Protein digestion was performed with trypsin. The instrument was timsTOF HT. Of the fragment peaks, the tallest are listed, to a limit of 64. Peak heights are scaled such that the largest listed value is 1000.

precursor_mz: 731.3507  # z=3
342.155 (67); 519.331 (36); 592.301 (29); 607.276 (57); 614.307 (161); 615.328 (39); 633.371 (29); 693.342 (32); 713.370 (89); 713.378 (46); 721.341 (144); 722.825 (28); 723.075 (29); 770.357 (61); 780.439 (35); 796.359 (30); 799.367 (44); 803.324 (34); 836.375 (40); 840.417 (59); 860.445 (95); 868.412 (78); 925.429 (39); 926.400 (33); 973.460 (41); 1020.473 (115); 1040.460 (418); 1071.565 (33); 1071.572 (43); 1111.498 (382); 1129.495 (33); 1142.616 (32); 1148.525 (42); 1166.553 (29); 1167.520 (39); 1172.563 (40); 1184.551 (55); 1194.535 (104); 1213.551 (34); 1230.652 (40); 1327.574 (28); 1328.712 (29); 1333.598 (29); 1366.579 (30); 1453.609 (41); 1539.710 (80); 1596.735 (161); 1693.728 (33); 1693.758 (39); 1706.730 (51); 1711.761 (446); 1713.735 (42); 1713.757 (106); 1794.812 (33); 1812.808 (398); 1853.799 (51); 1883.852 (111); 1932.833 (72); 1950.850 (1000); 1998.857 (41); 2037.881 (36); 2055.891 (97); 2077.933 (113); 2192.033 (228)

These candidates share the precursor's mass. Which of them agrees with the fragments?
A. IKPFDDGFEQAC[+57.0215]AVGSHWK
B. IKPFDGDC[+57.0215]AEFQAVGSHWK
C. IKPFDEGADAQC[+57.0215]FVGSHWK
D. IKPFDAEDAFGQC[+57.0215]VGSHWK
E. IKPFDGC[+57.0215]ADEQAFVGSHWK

IKPFDEGADAQC[+57.0215]FVGSHWK, candidate C.

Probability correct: 0.99
Labelled peaks: {"614.307": "y5", "713.370": "y6", "722.825": "y13-H2O++", "796.359": "y14++", "860.445": "y7", "973.460": "b9", "1020.473": "y8", "1148.525": "y9", "1172.563": "b11", "1706.730": "y15", "1853.799": "y16", "1932.833": "y17-H2O", "1950.850": "y17", "2192.033": "precursor"}